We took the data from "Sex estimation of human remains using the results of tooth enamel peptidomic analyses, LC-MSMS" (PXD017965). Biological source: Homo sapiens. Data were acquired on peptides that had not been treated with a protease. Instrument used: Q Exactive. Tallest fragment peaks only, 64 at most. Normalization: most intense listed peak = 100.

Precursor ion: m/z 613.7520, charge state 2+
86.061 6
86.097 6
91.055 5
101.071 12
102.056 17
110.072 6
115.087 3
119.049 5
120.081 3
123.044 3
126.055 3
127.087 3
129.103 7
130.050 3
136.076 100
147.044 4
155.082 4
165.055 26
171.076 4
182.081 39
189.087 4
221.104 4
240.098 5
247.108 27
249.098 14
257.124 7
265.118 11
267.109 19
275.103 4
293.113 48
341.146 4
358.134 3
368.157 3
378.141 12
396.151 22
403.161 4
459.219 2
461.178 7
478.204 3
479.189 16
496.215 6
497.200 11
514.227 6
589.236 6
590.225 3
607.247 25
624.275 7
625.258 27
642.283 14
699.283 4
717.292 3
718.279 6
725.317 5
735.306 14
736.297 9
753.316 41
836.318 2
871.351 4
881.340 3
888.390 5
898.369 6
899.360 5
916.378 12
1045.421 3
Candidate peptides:
- EHETQQYEY (confidence 99%)
Modified residues: none
Elemental formula: C53H71N13O21
Monoisotopic mass: 1225.4887 Da
Cleavages seen: 7 of 8
Protein's organism: Homo sapiens
Precursor neutral mass: 1225.489 Da
Explained peaks: 101.071 [Q immonium]; 102.056 [a1]; 110.072 [H immonium]; 136.076 [Y immonium]; 182.081 [y1]; 240.098 [b4-H2O++]; 257.124 [internal QQ]; 267.109 [b2]; 293.113 [y2-H2O]; 368.157 [a3]; 378.141 [b3-H2O]; 396.151 [b3]; 479.189 [b4-H2O]; 496.215 [internal HETQ]; 497.200 [b4]; 607.247 [b5-H2O]; 625.258 [b5]; 725.317 [a6]; 735.306 [b6-H2O]; 736.297 [b6-NH3]; 753.316 [b6]; 888.390 [a7]; 898.369 [b7-H2O]; 899.360 [b7-NH3]; 916.378 [b7]; 1045.421 [b8]